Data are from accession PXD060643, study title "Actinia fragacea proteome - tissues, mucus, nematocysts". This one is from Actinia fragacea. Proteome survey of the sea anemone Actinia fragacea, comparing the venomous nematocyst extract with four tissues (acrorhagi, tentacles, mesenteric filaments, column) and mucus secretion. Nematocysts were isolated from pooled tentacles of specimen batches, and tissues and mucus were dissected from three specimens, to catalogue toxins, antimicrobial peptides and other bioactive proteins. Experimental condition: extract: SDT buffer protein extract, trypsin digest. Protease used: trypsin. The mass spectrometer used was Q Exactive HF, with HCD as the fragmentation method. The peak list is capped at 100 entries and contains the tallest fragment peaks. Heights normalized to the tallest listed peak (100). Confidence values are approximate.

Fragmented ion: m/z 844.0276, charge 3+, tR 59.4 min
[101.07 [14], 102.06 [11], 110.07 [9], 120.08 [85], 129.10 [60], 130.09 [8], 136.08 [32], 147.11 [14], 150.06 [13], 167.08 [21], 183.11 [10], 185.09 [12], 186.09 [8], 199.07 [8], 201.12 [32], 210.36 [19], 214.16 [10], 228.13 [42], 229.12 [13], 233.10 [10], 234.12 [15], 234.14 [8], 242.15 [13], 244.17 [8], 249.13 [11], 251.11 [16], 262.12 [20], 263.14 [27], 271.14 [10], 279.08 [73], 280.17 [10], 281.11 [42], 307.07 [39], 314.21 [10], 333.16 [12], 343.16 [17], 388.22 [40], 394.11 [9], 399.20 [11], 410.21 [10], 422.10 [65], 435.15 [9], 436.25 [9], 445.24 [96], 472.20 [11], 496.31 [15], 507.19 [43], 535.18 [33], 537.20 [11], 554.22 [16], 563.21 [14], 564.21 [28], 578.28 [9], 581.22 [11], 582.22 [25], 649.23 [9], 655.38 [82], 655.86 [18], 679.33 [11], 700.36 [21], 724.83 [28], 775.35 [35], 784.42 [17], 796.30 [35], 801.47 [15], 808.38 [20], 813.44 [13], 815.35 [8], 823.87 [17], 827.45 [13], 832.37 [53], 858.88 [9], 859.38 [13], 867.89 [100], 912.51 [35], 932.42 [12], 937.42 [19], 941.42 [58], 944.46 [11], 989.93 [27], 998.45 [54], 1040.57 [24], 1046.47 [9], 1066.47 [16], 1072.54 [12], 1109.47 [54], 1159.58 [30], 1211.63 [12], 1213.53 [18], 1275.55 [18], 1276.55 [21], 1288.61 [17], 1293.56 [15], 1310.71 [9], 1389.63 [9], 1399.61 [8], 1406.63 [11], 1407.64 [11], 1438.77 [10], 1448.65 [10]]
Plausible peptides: {"C(+39.99)YDLNFANTC(+57.02)ESC(+57.02)KEPIGPGSK": 0.75}
Measured neutral mass: 2529.061 Da
Matched peaks: 102.06 is E immonium | 120.08 is F immonium | 129.10 is y1-H2O | 130.09 is y1-NH3 | 136.08 is Y immonium | 147.11 is y1 | 186.09 is int AN | 201.12 is int DL-CO | 228.13 is int LN | 229.12 is int DL | 234.12 is int NF-CO | 234.14 is y2 | 262.12 is int NF | 279.08 is a2 | 307.07 is b2 | 333.16 is int NFA | 343.16 is int DLN | 388.22 is y4 | 394.11 is a3 | 422.10 is b3 | 445.24 is y5 | 507.19 is a4 | 535.18 is b4 | 649.23 is b5 | 655.38 is y7 | 724.83 is y13++ | 775.35 is y14++ | 784.42 is y8 | 796.30 is b6 | 823.87 is y15-NH3++ | 832.37 is y15++ | 858.88 is y16-H2O++ | 859.38 is y16-NH3++ | 867.89 is y16++ | 912.51 is y9 | 932.42 is y17-H2O++ | 941.42 is y17++ | 989.93 is y18-NH3++ | 998.45 is y18++ | 1046.47 is y19-NH3++ | 1072.54 is y10 | 1159.58 is y11 | 1288.61 is y12 | 1448.65 is y13